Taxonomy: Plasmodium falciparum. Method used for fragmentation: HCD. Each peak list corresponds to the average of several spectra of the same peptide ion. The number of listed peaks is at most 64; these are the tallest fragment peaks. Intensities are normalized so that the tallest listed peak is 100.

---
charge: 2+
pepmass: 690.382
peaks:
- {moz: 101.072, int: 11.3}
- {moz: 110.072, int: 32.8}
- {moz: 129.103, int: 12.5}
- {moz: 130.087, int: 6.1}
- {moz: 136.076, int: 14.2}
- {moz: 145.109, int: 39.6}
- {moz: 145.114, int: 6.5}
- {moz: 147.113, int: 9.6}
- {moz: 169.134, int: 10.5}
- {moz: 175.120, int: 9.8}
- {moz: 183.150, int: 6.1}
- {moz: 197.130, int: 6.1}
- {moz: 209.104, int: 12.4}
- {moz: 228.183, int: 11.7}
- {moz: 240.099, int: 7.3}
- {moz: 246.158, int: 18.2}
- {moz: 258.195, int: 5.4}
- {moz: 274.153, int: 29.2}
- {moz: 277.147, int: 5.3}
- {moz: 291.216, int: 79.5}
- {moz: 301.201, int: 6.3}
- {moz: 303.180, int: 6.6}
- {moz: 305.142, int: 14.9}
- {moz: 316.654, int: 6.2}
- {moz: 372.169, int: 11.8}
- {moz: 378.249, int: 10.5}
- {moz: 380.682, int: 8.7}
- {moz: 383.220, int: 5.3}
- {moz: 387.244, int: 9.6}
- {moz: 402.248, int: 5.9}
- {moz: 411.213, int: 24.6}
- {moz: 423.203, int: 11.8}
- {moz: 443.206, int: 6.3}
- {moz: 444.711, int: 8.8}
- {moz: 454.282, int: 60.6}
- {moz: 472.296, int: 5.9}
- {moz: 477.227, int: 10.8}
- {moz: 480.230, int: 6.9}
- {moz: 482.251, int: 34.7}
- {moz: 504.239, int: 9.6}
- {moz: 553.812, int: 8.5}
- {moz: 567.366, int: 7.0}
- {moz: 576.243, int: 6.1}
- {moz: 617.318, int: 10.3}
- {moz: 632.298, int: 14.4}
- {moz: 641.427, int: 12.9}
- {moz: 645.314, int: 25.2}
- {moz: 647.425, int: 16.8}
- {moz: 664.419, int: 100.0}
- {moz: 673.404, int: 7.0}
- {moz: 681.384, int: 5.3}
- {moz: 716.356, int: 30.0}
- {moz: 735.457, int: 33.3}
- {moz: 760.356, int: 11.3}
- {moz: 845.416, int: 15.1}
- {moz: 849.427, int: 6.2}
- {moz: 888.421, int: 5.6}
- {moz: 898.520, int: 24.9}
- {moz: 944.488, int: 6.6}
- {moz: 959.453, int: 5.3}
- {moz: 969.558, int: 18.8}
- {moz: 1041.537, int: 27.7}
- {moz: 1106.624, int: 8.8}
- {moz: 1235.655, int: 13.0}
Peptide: [iTRAQ4plex]-EHAYAPIYK[iTRAQ4plex] (prob. 0.99)
Molecular formula: C60[13C]6H98N14[15N]2O16
Bond coverage: 8 of 8
Protein's organism: Plasmodium falciparum
Annotation: 110.07 -> imm H, 136.08 -> imm Y, 145.11 -> whole tag, 209.10 -> int HA, 246.16 -> a(1)+, 274.15 -> b(1)+, 291.22 -> y(1)+, 372.17 -> int HAY, 383.22 -> a(2)+, 411.21 -> b(2)+, 443.21 -> int HAYA, 454.28 -> y(2)+, 482.25 -> b(3)+, 553.81 -> y(8)++, 567.37 -> y(3)+, 617.32 -> a(4)+, 645.31 -> b(4)+, 664.42 -> y(4)+, 681.38 -> precursor-H2O++, 716.36 -> b(5)+, 735.46 -> y(5)+, 898.52 -> y(6)+, 969.56 -> y(7)+, 1106.62 -> y(8)+